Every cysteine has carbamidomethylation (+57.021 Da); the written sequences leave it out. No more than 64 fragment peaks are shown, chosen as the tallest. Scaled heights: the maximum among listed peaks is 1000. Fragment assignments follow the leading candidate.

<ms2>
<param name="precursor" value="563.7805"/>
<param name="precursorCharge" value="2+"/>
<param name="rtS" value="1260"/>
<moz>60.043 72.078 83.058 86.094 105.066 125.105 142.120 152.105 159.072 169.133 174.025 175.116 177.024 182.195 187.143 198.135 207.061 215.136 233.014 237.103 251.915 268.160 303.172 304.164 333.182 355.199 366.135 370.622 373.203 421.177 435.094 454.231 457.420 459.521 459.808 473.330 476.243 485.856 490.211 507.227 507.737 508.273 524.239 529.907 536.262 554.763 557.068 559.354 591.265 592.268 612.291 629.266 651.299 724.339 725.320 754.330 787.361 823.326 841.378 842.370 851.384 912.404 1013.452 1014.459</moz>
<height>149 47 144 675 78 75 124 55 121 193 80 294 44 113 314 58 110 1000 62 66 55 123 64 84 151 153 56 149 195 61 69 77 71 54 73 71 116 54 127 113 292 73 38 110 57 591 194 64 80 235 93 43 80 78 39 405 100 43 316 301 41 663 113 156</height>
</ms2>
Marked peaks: 175.116 is y1 +R | 304.164 is y2 +E | 476.243 is y4 +TA | 591.265 is y5 +D | 754.330 is y6 +Y | 841.378 is y7 +S | 421.177 is y7 2+ | 912.404 is y8 +A | 1013.452 is y9 +T | 507.227 is y9 2+ | 215.136 is b2 +LT | 373.203 is b4 +AS | 536.262 is b5 +Y | 651.299 is b6 +D | 268.160 is b3-H2O | 355.199 is b4-H2O | 187.143 is a2 | 508.273 is a5 | 554.763 is precursor-H2O 2+ | 60.043 is immonium S | 86.094 is immonium L/I
Peptide: LTASYDTAER (prob. 90%)
Mods: none
Intensity explained: 57%
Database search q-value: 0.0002
Protein match: Maltase (L484_025925, W9RFL8)
Residues: 91-100

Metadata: Source organism: Morus alba. Recorded for this sample: material: suspension culture cells; extract: total protein, phenol extraction, tryptic digest; treatment: control (unelicited); time: 24 h. Digestion of the proteins employed trypsin. Tandem mass spectra were obtained on 6550 iFunnel Q-TOF LC/MS by means of CID fragmentation.